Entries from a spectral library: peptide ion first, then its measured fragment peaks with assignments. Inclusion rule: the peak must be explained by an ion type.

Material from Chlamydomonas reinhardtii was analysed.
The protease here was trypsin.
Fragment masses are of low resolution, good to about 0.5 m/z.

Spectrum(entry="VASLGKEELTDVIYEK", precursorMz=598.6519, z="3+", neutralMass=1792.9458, mz_values=np.array([439.22,513.16,552.32,553.31,572.46,712.62,766.51,768.98,812.71,867.52,927.60]), intensity_values=np.array([8,100,9,4,12,15,11,15,52,7,3]), label=["y3","y13+++","y4","y4 isotope","b11++","y12++","y6","y13++","y14++","y7","b9"])
How sure: 99%

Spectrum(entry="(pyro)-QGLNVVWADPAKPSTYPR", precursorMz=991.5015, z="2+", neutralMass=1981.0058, mz_values=np.array([368.21,396.18,467.26,495.25,496.21,509.05,594.36,595.34,695.04,720.42,721.39,744.71,780.43,781.49,834.58,848.54,851.33,1016.64,1017.62,1131.67,1132.66,1202.72,1203.75,1245.70,1388.78,1389.83,1487.85,1488.91]), intensity_values=np.array([3,12,5,70,17,4,20,6,14,47,21,15,22,7,3,5,10,100,53,19,11,19,16,2,27,23,9,8]), label=["a4","b4","a5","b5","b5 isotope","y9++","b6","b6 isotope","y12++","y6","y6 isotope","y13++","b7","b7 isotope","b8-NH3","y7","y15++ or b8","y9","y9 isotope","y10","y10 isotope","y11","y11 isotope","b12-NH3","y12","y12 isotope","y13","y13 isotope"])
How sure: 99%

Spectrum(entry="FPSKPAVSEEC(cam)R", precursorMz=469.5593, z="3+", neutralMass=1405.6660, mz_values=np.array([217.15,420.78,460.06,582.01,630.49,680.28,727.45]), intensity_values=np.array([9,100,63,59,64,16,11]), label=["a2","y11+++","b4","y10++","y11++","y5","b7"])
How sure: 99%

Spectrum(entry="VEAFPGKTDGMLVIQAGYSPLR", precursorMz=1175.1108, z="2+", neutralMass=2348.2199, mz_values=np.array([544.32,673.34,692.39,763.48,764.52,811.24,891.51,892.52,945.55,946.54,952.29,1004.66,1005.64,1025.81,1061.27,1103.74,1104.69,1125.63,1133.63,1216.85,1217.76,1345.81,1404.90,1405.90,1458.81,1519.87,1520.87,1620.95,1903.13,1904.12]), intensity_values=np.array([5,11,11,16,4,13,23,6,11,4,100,28,9,23,22,17,4,5,5,12,6,7,38,17,6,15,7,75,23,16]), label=["b5","b13++","y6","y7","y7 isotope","y15++","y8","y8 isotope","b9","b9 isotope","y18++","y9","y9 isotope","y19++","y20++","y10","y10 isotope","y21++","b11","y11","y11 isotope","b13","y13","y13 isotope","b14","y14","y14 isotope","y15","y18","y18 isotope"])
How sure: 99%